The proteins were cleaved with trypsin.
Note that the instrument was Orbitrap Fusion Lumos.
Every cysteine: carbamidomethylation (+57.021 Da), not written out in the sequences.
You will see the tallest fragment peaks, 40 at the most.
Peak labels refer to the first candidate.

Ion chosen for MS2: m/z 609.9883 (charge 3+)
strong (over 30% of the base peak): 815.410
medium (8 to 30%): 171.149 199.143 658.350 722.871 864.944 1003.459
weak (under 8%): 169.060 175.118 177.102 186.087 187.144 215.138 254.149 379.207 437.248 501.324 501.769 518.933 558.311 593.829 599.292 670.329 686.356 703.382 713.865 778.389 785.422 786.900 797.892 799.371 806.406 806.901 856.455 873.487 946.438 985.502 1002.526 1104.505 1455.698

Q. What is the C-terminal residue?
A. R, that is, arginine.

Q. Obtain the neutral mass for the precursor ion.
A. The m/z less the proton mass (1.00728), all multiplied by 3, is 1826.943 Da.

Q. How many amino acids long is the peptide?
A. The peptide is 17 residues long.

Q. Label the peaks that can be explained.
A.
  175.118 y1 +R
  501.324 y4 +AVR
  703.382 y6 +SD
  873.487 y8 +AV
  437.248 y8²⁺
  1002.526 y9 +E
  501.769 y9²⁺
  558.311 y10²⁺ +I
  593.829 y11²⁺ +A
  658.350 y12²⁺ +E
  722.871 y13²⁺ +E
  786.900 y14²⁺ +Q
  815.410 y15²⁺ +G
  864.944 y16²⁺ +V
  199.143 b2 +VV
  686.356 y6-NH3
  785.422 y7-NH3
  856.455 y8-NH3
  985.502 y9-NH3
  713.865 y13-H2O²⁺
  778.389 y14-NH3²⁺
  806.406 y15-H2O²⁺
  806.901 y15-NH3²⁺
  171.149 a2
  186.087 GQ internal

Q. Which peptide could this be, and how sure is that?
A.
- VVGQEEAIEAVSDAVRR - 99%
Likely co-fragmented peptide: ITGFEAGYGFR (2+, m/z 609.30): b2 215.138, y3 379.207, y5 599.292, y6 670.329, y7 799.371, y8 946.438, y9 1003.459, y10 1104.505